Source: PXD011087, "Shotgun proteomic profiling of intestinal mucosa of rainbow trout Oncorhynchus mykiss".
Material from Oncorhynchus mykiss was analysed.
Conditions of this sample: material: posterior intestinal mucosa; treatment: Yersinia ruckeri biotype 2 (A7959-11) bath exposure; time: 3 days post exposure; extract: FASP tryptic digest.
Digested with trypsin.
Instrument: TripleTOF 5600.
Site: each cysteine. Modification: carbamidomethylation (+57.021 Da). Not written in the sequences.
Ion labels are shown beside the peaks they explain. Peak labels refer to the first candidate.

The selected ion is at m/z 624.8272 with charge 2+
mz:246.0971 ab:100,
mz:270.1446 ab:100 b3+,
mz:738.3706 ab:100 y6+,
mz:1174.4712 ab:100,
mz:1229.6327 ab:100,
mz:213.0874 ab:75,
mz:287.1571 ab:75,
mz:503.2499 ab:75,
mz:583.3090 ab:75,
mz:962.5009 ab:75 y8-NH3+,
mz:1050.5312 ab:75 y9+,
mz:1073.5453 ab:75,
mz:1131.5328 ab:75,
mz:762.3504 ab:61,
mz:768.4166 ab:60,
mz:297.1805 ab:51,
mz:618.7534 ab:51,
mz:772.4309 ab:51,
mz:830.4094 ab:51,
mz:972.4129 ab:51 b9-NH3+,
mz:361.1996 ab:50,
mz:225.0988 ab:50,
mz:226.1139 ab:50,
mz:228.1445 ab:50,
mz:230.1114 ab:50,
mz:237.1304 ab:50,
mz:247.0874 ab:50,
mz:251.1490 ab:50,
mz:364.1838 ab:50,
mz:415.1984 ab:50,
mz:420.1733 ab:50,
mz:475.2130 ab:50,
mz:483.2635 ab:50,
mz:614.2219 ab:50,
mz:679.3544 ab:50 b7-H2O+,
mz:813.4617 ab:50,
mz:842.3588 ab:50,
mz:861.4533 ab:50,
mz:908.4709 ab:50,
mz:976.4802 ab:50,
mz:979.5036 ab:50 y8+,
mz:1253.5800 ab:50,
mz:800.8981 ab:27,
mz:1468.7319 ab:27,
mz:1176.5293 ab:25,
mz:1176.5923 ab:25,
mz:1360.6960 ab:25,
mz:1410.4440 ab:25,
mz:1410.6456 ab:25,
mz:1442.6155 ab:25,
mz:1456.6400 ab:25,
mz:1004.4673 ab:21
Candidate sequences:
* TPAQLDAYELK - highly likely
Elemental formula: C56H89N13O19
Calculated monoisotopic mass: 1247.6398 Da
Precursor mass error: +0.1 ppm
Share of listed intensity explained: 18%
Cleavages seen: 3 of 10
Neutral mass: 1247.640 Da
Residues whose order the peaks leave open: T1-P2, Q4-L5, D6-K11